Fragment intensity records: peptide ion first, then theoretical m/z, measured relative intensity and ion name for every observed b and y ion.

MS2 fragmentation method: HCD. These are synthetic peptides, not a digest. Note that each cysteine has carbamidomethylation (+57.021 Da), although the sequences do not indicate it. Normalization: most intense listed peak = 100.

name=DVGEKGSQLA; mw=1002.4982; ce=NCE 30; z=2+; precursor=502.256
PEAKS
203.14/29 y2
215.10/49 b2
272.12/3 b3
401.17/2 b4
457.73/7 b9²⁺
529.26/2 b5
603.35/14 y6
673.32/5 b7
732.39/3 y7
789.41/80 y8
801.37/100 b8

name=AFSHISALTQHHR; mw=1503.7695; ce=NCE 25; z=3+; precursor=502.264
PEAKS
175.12/11 y1
219.11/22 b2
449.24/22 y3
475.25/44 y8²⁺
531.79/44 y9²⁺
577.30/11 y4
600.32/44 y10²⁺
643.84/100 y11²⁺
665.84/11 b12²⁺
678.34/11 y5
717.37/11 y12²⁺

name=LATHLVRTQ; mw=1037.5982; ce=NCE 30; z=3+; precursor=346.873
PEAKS
147.08/12 y1
185.13/3 b2
252.15/2 y4²⁺
308.69/1 y5²⁺
377.22/98 y6²⁺
396.25/1 b7²⁺
404.23/14 y3
423.24/6 b4
427.75/20 y7²⁺
463.26/18 y8²⁺
503.29/64 y4
616.38/100 y5
753.44/19 y6
854.48/2 y7

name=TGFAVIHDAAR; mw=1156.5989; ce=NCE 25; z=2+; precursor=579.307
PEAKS
159.08/5 b2
175.12/9 y1
246.16/3 y2
285.14/3 y5²⁺
306.14/36 b3
317.19/17 y3
341.69/7 y6²⁺
377.18/48 b4
391.22/14 y7²⁺
426.74/39 y8²⁺
432.22/22 y4
476.25/39 b5
500.27/49 y9²⁺
528.78/20 y10²⁺
569.28/81 y5
589.33/15 b6
682.36/100 y6
726.39/8 b7
781.43/47 y7
841.42/8 b8
852.47/30 y8
912.46/2 b9
983.49/4 b10
999.54/3 y9

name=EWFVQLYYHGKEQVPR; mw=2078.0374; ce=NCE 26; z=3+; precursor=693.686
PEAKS
272.17/3 y2
316.13/18 b2
371.24/2 y3
407.23/4 y7²⁺
463.20/8 b3
475.76/8 y8²⁺
499.30/3 y4
557.29/13 y9²⁺
562.27/2 b4
628.34/5 y5
638.83/39 y10²⁺
695.37/55 y11²⁺
759.40/93 y12²⁺
808.93/70 y13²⁺
813.46/9 y7
882.47/100 y14²⁺
950.52/5 y8
975.50/2 y15²⁺
1113.58/3 y9